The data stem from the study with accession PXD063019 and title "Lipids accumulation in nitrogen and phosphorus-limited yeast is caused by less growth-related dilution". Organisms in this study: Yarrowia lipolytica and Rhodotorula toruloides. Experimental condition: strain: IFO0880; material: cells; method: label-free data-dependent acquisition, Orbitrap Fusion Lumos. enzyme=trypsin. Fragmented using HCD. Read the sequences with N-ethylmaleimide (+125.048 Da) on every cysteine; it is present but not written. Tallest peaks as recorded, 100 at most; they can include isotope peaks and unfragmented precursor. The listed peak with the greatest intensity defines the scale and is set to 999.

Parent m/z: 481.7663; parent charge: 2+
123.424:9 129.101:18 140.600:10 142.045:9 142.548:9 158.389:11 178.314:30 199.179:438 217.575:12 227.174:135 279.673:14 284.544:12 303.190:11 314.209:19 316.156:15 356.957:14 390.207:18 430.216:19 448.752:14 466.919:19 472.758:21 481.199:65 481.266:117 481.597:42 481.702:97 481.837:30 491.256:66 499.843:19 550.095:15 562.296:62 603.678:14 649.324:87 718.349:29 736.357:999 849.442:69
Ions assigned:
199.18,a(2)
227.17,b(2)
314.21,b(3)
316.16,y(6)-18^2+
390.21,y(3)
472.76,p-18^2+
491.26,y(4)
562.30,y(5)
649.32,y(6)
718.35,y(7)-18
736.36,y(7)
849.44,y(8)
Assignment: IISSATSQR, near certain
Modified residues: none; Chemical formula: C39H71N13O15; Precursor mass error: -1.3 ppm; Explained intensity: 76%; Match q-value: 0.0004; Neutral mass: 961.518 Da